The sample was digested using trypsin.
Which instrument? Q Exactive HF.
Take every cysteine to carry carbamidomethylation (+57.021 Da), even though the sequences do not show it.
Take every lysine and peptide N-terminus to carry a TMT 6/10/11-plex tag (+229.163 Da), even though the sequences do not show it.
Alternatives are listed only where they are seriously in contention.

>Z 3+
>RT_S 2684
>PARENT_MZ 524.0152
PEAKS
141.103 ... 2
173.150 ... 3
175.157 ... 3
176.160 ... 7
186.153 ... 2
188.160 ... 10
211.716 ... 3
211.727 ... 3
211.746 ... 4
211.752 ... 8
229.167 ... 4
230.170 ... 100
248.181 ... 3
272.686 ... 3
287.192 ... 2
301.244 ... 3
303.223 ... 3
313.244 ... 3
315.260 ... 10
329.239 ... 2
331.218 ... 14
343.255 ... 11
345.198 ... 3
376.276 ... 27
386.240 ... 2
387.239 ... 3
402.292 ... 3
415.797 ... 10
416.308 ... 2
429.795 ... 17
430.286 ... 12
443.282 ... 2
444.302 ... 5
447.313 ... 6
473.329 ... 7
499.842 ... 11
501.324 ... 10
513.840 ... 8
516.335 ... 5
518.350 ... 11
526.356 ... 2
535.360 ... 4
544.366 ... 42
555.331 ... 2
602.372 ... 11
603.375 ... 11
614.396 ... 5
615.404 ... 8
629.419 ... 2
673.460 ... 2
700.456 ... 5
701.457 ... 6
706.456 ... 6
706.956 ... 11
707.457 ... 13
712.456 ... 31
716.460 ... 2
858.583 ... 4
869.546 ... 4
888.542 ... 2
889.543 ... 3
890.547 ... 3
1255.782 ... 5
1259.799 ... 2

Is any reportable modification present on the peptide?
No.

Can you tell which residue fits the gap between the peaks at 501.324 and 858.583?
Observed difference: 357.259. Matching residue: lysine (K) with a TMT 6/10/11-plex tag. Residue mass: 357.258.

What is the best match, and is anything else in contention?
#1 LSAKPAPAK (prob. 0.99)

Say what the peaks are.
intact tag = 230.170 | y3 2+ = 272.686 | a1 = 315.260 | b1 = 343.255 | y1 = 376.276 | a2 = 402.292 | b4 2+ = 429.795 | b2 = 430.286 | y2 = 447.313 | a3 = 473.329 | b3 = 501.324 | b6 2+ = 513.840 | internal SAK = 516.335 | y3-H2O = 526.356 | y6 2+ = 535.360 | y3 = 544.366 | y8 2+ = 614.396 | y4 = 615.404 | y5 = 712.456 | b4 = 858.583

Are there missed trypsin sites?
Zero missed sites.